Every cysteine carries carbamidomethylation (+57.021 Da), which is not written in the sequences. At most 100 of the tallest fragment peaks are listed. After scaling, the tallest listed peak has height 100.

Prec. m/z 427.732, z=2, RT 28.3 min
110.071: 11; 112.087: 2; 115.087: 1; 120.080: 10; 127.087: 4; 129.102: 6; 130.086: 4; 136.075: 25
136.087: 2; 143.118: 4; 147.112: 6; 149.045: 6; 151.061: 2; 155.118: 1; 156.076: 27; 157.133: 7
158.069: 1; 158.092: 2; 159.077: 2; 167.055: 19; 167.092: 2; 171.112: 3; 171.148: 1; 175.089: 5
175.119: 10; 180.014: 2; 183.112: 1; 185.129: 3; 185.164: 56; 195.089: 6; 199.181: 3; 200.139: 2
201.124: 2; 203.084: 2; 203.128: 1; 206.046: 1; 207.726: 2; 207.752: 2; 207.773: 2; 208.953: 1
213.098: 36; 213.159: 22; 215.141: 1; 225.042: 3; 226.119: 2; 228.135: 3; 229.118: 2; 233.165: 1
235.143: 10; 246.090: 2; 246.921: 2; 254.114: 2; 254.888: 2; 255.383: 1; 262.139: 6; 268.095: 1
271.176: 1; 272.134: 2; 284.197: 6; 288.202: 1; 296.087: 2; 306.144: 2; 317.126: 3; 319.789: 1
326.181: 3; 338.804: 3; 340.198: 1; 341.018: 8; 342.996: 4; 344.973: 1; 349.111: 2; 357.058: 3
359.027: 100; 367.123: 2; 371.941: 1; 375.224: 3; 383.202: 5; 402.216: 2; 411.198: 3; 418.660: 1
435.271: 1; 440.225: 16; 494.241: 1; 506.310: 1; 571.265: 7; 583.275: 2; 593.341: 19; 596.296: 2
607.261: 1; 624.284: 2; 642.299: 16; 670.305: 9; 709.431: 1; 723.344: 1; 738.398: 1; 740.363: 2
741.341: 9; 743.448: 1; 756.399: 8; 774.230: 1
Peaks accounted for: y1 +H = 156.076; y2 +G = 213.098; y3 +I = 326.181; y4 +G = 383.202; y5 +G = 440.225; y6 +M = 571.265; y7 +A = 642.299; b2 +LV = 213.159; b3 +A = 284.197; y2-H2O = 195.089; a2 = 185.164; int GGI = 228.135; int MGG = 246.090; int AMGG = 317.126; immonium H = 110.071
Call: LVAMGGIGH (prob. 0.99)
Mods: none | Monoisotopic mass: 853.4480 Da | Termini: one end was not made by the enzyme

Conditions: Digestion enzyme: trypsin. The fragmentation method was HCD, and the measurements were made on Q Exactive.